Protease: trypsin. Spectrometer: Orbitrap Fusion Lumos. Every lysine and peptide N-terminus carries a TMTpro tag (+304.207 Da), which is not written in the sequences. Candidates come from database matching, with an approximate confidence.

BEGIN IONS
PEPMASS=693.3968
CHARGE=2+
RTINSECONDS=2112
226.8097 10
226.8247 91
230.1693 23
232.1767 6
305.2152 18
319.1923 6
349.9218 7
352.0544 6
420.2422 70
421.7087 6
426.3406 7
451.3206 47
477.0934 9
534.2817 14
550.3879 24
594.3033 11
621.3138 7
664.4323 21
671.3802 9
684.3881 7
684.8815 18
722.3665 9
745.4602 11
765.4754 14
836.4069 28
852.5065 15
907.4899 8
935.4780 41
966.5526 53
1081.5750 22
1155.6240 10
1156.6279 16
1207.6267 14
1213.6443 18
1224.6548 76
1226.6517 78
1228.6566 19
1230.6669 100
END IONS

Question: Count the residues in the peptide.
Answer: 7 residues long.

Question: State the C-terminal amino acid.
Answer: Residue: lysine (K).

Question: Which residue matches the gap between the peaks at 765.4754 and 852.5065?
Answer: With a residue mass of 87.0320, serine (S) matches the gap of 87.0311.

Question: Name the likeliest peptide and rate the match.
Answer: {"N(+0.98)NSTNVK": 0.99}

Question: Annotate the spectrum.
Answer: 305.2152 is whole tag, 420.2422 is b1, 451.3206 is y1, 534.2817 is b2, 550.3879 is y2, 621.3138 is b3, 664.4323 is y3, 684.3881 is p-18^2+, 684.8815 is p-17^2+, 722.3665 is b4, 765.4754 is y4, 836.4069 is b5, 852.5065 is y5, 935.4780 is b6, 966.5526 is y6

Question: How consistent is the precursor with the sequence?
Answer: Referenced to the computed m/z of 693.3976, the error is -1.2 ppm.

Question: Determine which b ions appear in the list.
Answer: b1, b2, b3, b4, b5 and b6.

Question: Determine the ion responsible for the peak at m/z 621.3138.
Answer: m/z 621.3138 is labelled b3, which refers to the first 3 residues (NNS), charge 1+.